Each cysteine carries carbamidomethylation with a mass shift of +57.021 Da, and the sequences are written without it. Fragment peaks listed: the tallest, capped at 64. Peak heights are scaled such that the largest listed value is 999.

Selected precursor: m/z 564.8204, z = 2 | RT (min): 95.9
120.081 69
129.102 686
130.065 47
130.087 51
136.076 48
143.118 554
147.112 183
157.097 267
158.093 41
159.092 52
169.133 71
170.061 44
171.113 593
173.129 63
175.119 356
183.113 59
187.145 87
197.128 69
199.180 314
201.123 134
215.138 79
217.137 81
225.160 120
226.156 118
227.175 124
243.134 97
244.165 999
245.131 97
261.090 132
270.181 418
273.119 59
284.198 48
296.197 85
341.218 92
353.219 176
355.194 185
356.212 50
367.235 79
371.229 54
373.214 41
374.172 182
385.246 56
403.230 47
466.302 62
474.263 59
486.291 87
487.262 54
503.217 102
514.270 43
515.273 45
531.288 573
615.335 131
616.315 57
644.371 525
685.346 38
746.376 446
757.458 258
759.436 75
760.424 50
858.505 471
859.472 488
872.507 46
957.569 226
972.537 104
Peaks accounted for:
147.112: y1
244.165: y2
373.214: y3
486.291: y4
615.335: y5
746.376: y6
859.472: y7
972.537: y8
157.097: b2
270.181: b3
130.087: y1-NH3
226.156: y2-H2O
355.194: y3-H2O
129.102: a2
374.172: internal-LME
503.217: internal-MELE
ID: GVILMELEPK [0.99]
Modifications: none
Explained intensity: 40%
Cleavages seen: 8 of 9
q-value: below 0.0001
Protein: DNA topoisomerase 4 subunit A (parC, Q1LKD0)
Taxon: Cupriavidus metallidurans
Likely co-fragmented peptide: AVVTLIGAIDR (2+), giving b2 171.113, y1 175.119, b4 371.229, y3 403.230, y4 474.263, y5 531.288, y6 644.371, y7 757.458, y8 858.505, y9 957.569

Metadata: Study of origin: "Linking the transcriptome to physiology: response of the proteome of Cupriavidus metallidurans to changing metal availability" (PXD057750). The specimen is from Cupriavidus metallidurans CH34. Experimental condition: medium: Tris-buffered mineral salt medium with sodium gluconate. The proteins were cleaved with trypsin. Instrument and fragmentation method: Orbitrap Exploris 480, HCD.